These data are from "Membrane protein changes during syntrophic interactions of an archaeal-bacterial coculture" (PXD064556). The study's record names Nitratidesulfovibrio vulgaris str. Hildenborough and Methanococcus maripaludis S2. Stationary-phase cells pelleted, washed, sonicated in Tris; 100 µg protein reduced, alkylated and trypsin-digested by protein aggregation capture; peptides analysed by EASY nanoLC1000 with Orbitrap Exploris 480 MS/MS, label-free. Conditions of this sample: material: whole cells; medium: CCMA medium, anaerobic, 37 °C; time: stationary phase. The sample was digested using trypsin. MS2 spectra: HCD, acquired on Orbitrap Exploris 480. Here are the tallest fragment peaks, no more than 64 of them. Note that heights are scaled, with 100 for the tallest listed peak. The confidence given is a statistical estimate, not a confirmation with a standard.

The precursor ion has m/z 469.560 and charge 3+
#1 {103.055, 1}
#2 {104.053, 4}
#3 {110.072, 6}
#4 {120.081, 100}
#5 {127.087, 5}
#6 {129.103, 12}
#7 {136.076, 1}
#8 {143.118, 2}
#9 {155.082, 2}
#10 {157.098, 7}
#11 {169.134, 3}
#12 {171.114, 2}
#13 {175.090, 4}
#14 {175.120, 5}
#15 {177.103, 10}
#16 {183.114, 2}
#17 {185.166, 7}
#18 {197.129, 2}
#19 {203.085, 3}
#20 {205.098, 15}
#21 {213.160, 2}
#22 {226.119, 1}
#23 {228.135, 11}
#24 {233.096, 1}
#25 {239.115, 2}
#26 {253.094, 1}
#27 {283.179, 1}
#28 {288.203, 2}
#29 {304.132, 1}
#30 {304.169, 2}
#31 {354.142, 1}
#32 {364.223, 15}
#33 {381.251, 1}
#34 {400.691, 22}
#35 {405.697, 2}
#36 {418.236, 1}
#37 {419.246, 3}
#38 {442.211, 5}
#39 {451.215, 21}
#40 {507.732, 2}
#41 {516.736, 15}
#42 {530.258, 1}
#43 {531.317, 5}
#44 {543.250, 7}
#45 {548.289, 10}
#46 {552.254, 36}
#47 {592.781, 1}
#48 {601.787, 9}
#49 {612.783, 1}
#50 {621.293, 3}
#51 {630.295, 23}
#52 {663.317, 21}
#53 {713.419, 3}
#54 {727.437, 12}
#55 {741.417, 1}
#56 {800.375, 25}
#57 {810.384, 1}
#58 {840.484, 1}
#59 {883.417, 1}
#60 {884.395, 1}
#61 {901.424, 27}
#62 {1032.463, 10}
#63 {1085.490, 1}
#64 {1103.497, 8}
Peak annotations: 175.12 y1 | 288.20 y2 | 419.25 y3 | 548.29 y4 | 663.32 y5 | 800.38 y6 | 400.69 y6²⁺ | 901.42 y7 | 451.22 y7²⁺ | 1032.46 y8 | 516.74 y8²⁺ | 1103.50 y9 | 552.25 y9²⁺ | 601.79 y10²⁺ | 630.30 y11²⁺ | 205.10 b2 | 304.17 b3 | 883.42 y7-H2O | 884.40 y7-NH3 | 442.21 y7-H2O²⁺ | 507.73 y8-H2O²⁺ | 1085.49 y9-H2O | 543.25 y9-H2O²⁺ | 592.78 y10-H2O²⁺ | 621.29 y11-H2O²⁺ | 177.10 a2 | 129.10 int GV-CO | 143.12 int VA-CO | 157.10 int GV | 171.11 int VA | 175.09 int AM-CO | 203.09 int AM | 228.14 int GVA | 233.10 int MT | 239.12 int TH | 253.09 int HD | 304.13 int AMT | 354.14 int THD | 104.05 M immonium | 110.07 H immonium | 120.08 F immonium
Top candidate: FGVAMTHDEMLR 99%
Modifications: none; Chemical formula: C60H95N17O18S2; Share of listed intensity explained: 86%; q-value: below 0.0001; Protein's organism: Nitratidesulfovibrio vulgaris